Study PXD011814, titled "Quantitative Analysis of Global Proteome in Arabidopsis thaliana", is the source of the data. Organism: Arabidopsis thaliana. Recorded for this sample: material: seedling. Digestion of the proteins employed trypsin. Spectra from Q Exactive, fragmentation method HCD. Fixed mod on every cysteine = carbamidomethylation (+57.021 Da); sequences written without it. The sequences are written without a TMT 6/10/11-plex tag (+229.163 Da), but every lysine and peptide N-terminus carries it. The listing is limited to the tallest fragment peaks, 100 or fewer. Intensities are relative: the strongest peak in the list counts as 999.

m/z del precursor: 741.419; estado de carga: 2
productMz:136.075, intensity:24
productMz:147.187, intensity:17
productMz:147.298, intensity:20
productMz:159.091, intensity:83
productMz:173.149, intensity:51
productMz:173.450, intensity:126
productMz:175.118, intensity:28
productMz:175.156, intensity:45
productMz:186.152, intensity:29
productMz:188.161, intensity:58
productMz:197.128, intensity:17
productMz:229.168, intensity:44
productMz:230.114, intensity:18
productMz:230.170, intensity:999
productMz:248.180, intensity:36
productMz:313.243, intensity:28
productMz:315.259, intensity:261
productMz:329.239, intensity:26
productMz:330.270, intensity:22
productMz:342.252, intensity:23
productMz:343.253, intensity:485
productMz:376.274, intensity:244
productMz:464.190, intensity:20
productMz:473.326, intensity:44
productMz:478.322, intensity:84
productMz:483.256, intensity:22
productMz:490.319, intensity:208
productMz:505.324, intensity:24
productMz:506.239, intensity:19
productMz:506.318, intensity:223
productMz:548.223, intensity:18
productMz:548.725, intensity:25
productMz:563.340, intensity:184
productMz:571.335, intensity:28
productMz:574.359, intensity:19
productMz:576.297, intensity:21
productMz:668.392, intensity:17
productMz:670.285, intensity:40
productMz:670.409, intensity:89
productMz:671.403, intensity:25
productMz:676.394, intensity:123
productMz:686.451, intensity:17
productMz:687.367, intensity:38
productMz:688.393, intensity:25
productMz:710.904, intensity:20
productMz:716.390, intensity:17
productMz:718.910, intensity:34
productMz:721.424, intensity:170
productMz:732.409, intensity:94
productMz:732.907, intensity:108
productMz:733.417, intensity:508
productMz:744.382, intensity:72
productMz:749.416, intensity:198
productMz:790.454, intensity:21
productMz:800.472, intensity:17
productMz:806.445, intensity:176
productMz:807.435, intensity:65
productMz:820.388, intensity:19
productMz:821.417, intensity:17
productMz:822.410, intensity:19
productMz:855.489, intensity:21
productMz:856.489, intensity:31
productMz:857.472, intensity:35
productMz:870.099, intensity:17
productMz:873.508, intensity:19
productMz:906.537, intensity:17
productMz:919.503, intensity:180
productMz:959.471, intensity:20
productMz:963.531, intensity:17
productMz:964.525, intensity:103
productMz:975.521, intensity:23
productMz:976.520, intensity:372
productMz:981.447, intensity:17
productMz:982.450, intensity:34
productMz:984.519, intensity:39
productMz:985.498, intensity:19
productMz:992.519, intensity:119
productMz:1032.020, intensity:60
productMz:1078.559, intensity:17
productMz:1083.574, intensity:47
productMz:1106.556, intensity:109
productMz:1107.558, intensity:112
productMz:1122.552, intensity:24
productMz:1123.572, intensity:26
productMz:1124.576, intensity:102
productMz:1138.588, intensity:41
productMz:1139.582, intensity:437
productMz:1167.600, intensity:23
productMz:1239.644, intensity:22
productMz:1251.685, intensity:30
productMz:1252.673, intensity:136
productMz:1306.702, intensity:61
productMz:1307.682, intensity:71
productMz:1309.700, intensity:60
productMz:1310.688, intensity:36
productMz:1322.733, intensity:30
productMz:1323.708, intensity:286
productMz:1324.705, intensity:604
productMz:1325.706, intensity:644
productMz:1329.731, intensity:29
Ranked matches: {"LYGWGWNK": "very strong"}
Mods: only the fixed ones; Molecular formula: C67[13C]8H106N14[15N]2O15; Calculated mass: 1480.8233 Da; Intensity explained: 59%; Backbone bonds with an ion: 7 of 7; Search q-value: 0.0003; Source protein: Ultraviolet-B receptor UVR8 (UVR8, Q9FN03); Residues: 297-304; Species: Arabidopsis thaliana; Measured neutral mass: 1480.823 Da; Order taken from the database: none
Fragment annotation: 136.075: Imm-Y | 159.091: Imm-W | 230.170: intact tag | 315.259: a(1) | 343.253: b(1) | 376.274: y(1) | 464.190: YGWG internal | 478.322: a(2) | 490.319: y(2) | 506.318: b(2) | 563.340: b(3) | 676.394: y(3) | 716.390: y(4)-NH3 | 721.424: a(4) | 732.409: precursor-H2O++ | 732.907: precursor-NH3++ | 733.417: y(4) | 749.416: b(4) | 806.445: b(5) | 919.503: y(5) | 964.525: a(6) | 976.520: y(6) | 992.519: b(6) | 1078.559: a(7) | 1106.556: b(7) | 1107.558: b(7) iso1 | 1122.552: y(7)-NH3 | 1139.582: y(7)